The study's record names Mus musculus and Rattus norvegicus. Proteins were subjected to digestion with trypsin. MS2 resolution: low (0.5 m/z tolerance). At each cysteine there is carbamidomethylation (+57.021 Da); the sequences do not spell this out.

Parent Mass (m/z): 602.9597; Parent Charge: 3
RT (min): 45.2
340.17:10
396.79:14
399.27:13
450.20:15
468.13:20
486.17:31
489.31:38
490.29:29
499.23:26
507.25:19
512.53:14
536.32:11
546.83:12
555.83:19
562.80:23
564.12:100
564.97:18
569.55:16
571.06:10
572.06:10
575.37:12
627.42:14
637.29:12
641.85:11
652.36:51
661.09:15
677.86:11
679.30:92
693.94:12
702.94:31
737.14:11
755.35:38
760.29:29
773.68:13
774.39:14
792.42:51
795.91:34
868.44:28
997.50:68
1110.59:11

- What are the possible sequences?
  {"ESADTLRLELDGGQM[Oxidation]R": "99%"}

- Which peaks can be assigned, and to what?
  340.17 y6 2+, 396.79 y7 2+, 450.20 y3, 486.17 b5-H2O, 489.31 y4-H2O, 499.23 b9-H2O 2+, 507.25 y4, 555.83 b10-H2O 2+, 564.12 y5, 641.85 b12-H2O 2+, 652.36 y11 2+, 679.30 y6, 693.94 y12-H2O 2+, 702.94 y12 2+, 755.35 b7-H2O, 760.29 y13 2+, 774.39 y7-H2O, 792.42 y7, 795.91 y14 2+, 868.44 b8-H2O, 997.50 b9-H2O, 1110.59 b10-H2O

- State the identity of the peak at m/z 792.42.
  That's y7 at m/z 792.42, in other words the last 7 residues (LDGGQMR), charge 1+.